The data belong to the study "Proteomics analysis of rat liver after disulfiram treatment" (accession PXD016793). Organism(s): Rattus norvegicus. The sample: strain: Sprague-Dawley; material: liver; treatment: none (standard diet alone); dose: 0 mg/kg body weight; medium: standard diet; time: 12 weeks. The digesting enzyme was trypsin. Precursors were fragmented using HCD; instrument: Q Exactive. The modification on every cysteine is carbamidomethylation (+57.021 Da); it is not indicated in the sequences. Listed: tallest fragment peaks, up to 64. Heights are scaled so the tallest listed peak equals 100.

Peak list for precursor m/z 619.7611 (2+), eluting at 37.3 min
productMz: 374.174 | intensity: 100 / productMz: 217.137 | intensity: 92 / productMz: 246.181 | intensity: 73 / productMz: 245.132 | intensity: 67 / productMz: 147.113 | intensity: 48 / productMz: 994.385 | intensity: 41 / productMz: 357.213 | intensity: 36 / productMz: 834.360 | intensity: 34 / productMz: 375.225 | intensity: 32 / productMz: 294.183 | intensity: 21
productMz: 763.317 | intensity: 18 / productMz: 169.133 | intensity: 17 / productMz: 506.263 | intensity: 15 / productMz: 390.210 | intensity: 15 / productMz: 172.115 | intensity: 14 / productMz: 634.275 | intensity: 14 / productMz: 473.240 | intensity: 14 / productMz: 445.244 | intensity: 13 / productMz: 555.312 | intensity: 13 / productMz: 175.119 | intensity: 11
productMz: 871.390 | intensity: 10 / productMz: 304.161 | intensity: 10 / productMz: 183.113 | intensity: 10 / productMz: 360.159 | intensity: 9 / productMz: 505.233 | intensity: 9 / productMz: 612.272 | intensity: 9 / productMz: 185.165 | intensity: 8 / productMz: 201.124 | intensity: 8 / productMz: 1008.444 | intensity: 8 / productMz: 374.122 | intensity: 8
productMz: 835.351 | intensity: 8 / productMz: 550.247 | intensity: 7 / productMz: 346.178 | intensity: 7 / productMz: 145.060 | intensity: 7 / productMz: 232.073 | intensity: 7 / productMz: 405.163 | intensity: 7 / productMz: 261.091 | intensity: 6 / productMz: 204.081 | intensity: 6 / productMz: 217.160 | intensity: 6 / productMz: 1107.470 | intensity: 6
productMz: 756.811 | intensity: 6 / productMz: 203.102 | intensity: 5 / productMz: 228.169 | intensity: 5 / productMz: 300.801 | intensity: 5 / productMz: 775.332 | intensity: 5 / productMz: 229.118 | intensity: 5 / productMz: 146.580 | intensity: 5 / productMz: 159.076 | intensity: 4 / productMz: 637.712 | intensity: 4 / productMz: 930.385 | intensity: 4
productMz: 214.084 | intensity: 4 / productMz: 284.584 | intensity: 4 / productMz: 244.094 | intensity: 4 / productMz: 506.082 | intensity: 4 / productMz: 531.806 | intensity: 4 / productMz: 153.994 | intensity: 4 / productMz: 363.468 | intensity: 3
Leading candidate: MLCAEEDQSR (0.99)
PTMs: only the fixed ones
Molecular formula: C47H79N15O20S2
Theoretical neutral mass: 1237.5067 Da
Mass error: +0.7 ppm
Explained intensity: 34%
Backbone bonds with an ion: 8 of 9
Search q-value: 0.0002
From protein: Growth factor receptor-bound protein 14 (Grb14, O88900)
Protein positions: 319-328
Observed mass: 1237.508 Da
Residues whose order the peaks leave open: Q8-S9
What each peak is: 217.137 = a2; 245.132 = b2; 994.385 = y8; 834.360 = y7; 763.317 = y6; 390.210 = y3; 634.275 = y5; 175.119 = y1; 505.233 = y4; 405.163 = b3; 1107.470 = y9